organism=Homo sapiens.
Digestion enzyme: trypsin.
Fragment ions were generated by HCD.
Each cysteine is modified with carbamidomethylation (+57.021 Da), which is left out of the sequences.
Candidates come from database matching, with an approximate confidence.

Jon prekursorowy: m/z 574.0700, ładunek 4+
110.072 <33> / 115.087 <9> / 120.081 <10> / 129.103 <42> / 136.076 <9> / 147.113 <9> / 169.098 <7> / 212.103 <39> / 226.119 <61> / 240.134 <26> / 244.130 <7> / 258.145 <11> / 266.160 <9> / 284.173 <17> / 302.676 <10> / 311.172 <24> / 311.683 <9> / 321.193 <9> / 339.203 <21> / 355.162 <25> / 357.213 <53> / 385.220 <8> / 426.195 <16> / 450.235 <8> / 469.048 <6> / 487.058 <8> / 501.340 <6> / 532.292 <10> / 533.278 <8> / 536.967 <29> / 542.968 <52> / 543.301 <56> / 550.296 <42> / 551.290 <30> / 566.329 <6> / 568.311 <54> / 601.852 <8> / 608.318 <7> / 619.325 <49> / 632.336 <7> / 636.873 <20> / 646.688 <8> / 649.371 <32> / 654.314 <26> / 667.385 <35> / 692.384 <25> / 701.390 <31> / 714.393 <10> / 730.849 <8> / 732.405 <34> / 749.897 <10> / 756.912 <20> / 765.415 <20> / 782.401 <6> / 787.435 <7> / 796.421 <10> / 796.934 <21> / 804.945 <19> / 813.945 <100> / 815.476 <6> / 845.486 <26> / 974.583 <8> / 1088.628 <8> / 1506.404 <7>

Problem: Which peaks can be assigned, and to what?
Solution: 147.11 [y1+], 284.17 [y2+], 385.22 [y3+], 532.29 [y4+], 619.33 [y5+], 732.41 [y6+], 845.49 [y7+], 1088.63 [y9+], 636.87 [y11++], 701.39 [y12++], 765.42 [y13++], 813.95 [y14++], 542.97 [y14+++], 258.15 [b2+], 357.21 [b3+], 568.31 [b5+], 667.39 [b6+], 129.10 [y1-H2O+], 266.16 [y2-H2O+], 714.39 [y6-H2O+], 692.38 [y12-H2O++], 756.91 [y13-NH3++], 804.95 [y14-H2O++], 240.13 [b2-H2O+], 339.20 [b3-H2O+], 550.30 [b5-H2O+], 551.29 [b5-NH3+], 649.37 [b6-H2O+], 212.10 [internal PN], 226.12 [internal PQ], 244.13 [internal DK], 311.17 [internal VPN], 355.16 [internal PQE], 654.31 [internal PQEALD], 110.07 [imm H], 120.08 [imm F], 543.30 [y14+++ 13C]

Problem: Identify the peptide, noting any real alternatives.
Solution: EKVPNVPQEALDKLLSFTHK
Probability: 99%